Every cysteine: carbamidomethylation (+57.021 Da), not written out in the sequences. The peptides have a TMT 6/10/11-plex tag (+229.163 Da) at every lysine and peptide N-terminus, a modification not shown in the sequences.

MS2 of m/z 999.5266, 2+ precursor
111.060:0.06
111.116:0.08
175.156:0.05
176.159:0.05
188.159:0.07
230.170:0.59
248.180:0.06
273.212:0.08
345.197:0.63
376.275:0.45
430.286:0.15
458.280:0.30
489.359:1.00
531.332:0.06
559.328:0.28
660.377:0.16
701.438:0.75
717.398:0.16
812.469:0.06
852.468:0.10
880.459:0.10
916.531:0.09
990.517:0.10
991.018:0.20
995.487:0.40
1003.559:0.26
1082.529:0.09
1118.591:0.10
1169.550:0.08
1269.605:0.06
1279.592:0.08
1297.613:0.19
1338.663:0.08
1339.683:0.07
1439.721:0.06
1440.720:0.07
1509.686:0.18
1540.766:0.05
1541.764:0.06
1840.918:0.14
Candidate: DLTTGYDSSQPDLK
Estimated confidence: 0.99
Other possibilities: none
Modified residues: only the fixed ones
Elemental formula: C81[13C]8H142N18[15N]2O31
Error: +1.4 ppm
Stretches of unproven order: P11-D12
Interpreted peaks:
  230.17 cleaved tag
  345.20 b1
  376.28 y1
  430.29 a2
  458.28 b2
  489.36 y2
  531.33 a3
  559.33 b3
  660.38 b4
  701.44 y4
  717.40 b5
  812.47 y5-NH3
  852.47 a6
  880.46 b6
  916.53 y6
  990.52 p-H2O 2+
  991.02 p-NH3 2+
  995.49 b7
  1003.56 y7
  1118.59 y8
  1169.55 b9
  1279.59 b10-H2O
  1297.61 b10
  1338.66 y10
  1439.72 y11
  1440.72 y11 iso1
  1509.69 b12
  1540.77 y12
  1541.76 y12 iso1

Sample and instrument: The sample material stems from Gallus gallus. Recorded for this sample: strain: specific-pathogen-free chicken; material: bursa of Fabricius; fraction: 5. Proteins were proteolysed with trypsin. The fragmentation method was HCD, and the measurements were made on Q Exactive Plus.